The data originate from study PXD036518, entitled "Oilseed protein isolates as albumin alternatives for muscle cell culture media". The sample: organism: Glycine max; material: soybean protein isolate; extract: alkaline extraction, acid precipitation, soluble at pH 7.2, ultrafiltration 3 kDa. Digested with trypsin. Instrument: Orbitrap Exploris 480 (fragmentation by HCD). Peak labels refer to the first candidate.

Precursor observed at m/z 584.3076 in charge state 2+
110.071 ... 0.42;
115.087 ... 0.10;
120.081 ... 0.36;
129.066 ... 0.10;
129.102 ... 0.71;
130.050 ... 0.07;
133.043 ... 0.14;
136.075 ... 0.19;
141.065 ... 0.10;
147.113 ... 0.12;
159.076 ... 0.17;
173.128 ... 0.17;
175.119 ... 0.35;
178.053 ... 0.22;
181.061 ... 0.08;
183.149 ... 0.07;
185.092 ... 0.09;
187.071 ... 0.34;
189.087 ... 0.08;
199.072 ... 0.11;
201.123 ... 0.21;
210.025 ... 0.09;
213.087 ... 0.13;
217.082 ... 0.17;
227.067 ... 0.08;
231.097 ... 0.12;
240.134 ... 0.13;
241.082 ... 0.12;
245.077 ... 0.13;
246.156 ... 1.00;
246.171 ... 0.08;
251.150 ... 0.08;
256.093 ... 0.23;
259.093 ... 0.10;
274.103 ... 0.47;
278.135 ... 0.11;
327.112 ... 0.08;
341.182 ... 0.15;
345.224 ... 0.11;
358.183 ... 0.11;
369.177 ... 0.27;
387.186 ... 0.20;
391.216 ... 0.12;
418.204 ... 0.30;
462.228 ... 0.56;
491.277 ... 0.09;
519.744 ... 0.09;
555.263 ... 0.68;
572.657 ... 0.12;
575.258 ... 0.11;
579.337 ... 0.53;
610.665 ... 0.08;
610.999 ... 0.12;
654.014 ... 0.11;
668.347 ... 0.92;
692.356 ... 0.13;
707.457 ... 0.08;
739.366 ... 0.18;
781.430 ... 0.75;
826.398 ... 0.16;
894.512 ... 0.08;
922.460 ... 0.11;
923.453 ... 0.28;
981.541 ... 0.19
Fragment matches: 175.119 = y1 +R | 246.156 = y2 +A | 418.204 = y4 +GD | 555.263 = y5 +H | 278.135 = y5(2+) | 668.347 = y6 +L | 781.430 = y7 +I | 391.216 = y7(2+) | 894.512 = y8 +I | 981.541 = y9 +S | 491.277 = y9(2+) | 187.071 = b2 +GE | 274.103 = b3 +S | 387.186 = b4 +I | 922.460 = b9 | 256.093 = b3-H2O | 369.177 = b4-H2O | 159.076 = a2 | 173.128 = int(SI-CO) | 189.087 = int(ES-CO) | 199.072 = int(ES-H2O) | 201.123 = int(SI) | 217.082 = int(ES) | 251.150 = int(LH) | 110.071 = imm(H)
ID: GESIILHGDAR [99%]
Theoretical neutral mass: 1166.6044 Da | Precursor error: -3.2 ppm | Matched intensity: 55% | Bond coverage: 8 of 10 | Protein match: UspA domain-containing protein (LOC100804300, I1JFX0) | Location: 123-133 | Precursor neutral mass: 1166.601 Da